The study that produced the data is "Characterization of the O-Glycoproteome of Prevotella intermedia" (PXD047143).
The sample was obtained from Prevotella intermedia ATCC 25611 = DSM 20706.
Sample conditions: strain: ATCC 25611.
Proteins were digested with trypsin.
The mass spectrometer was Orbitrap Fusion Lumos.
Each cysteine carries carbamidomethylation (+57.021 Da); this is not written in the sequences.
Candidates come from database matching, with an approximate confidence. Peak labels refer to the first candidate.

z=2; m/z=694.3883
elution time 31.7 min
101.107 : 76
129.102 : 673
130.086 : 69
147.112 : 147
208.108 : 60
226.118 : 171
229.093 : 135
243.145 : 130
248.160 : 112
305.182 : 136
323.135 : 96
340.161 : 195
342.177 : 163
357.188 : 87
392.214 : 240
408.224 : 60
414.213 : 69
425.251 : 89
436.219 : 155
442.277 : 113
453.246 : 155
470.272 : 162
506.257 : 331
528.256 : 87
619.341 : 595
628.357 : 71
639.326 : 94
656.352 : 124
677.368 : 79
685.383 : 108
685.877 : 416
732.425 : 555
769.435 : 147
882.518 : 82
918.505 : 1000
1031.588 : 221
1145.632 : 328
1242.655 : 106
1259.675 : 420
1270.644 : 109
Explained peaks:
| m/z | ion |
|---|---|
| 147.112 | y1 +K |
| 248.160 | y2 +T |
| 305.182 | y3 +G |
| 392.214 | y4 +S |
| 506.257 | y5 +N |
| 619.341 | y6 +L |
| 732.425 | y7 +I |
| 918.505 | y8 +W |
| 1031.588 | y9 +L |
| 1145.632 | y10 +N |
| 1259.675 | y11 +N |
| 243.145 | b2 +KN |
| 357.188 | b3 +N |
| 470.272 | b4 +L |
| 656.352 | b5 +W |
| 769.435 | b6 +I |
| 882.518 | b7 +L |
| 129.102 | y1-H2O |
| 130.086 | y1-NH3 |
| 1242.655 | y11-NH3 |
| 226.118 | b2-NH3 |
| 340.161 | b3-NH3 |
| 453.246 | b4-NH3 |
| 639.326 | b5-NH3 |
| 101.107 | a1 |
| 442.277 | a4 |
| 628.357 | a5 |
| 685.383 | p-H2O^2 |
| 685.877 | p-NH3^2 |
| 229.093 | internal NN |
| 342.177 | internal NNL |
| 414.213 | internal NLW |
| 528.256 | internal NNLW |
Proposed peptide: KNNLWILNSGTK (99%)
Modified residues: none | Chemical formula: C62H102N18O18 | Theoretical neutral mass: 1386.7619 Da | Precursor error: +0.1 ppm | Explained intensity: 92% | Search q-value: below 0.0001 | Observed mass: 1386.762 Da